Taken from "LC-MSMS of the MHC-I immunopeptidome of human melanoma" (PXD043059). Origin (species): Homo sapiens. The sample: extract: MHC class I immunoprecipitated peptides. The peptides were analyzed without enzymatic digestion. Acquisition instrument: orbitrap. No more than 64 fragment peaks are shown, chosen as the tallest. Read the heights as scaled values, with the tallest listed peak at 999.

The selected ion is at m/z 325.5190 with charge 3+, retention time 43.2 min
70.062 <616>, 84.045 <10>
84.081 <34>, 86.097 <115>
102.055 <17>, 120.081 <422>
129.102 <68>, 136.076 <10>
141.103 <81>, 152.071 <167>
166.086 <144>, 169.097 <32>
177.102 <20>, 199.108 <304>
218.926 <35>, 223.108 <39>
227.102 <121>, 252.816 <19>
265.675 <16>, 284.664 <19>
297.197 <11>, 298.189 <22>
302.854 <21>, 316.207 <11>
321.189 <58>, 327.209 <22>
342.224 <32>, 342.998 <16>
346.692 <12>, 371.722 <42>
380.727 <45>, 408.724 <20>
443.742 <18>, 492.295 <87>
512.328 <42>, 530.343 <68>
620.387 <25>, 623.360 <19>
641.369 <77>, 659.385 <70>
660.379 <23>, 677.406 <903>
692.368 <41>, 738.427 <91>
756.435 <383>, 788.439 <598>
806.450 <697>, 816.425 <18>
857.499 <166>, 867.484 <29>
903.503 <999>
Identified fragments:
y8	903.503
y6	677.406
y7	806.450
y7-H2O	788.439
imm F	120.081
int PE-CO	199.108
y1	166.086
int PE	227.102
imm L/I	86.097
y4	492.295
a2	141.103
y2	223.108
imm K-NH3	84.081
int GKR	342.224
b2	169.097
y5	620.387
y6-NH3	660.379
y8-NH3++	443.742
imm E	102.055
imm E-H2O	84.045
Leading candidate: APEGKRLGF
Match confidence: confident
Alternative assignments: none found
Modifications: none
Chemical formula: C44H71N13O12
Calculated monoisotopic mass: 973.5345 Da
Error: +0.7 ppm
Explained intensity: 68%
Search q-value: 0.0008
Protein: Formin-1 (FMN1, Q68DA7)
Location: 433-441
Order not fixed by the main ion series: R6-L7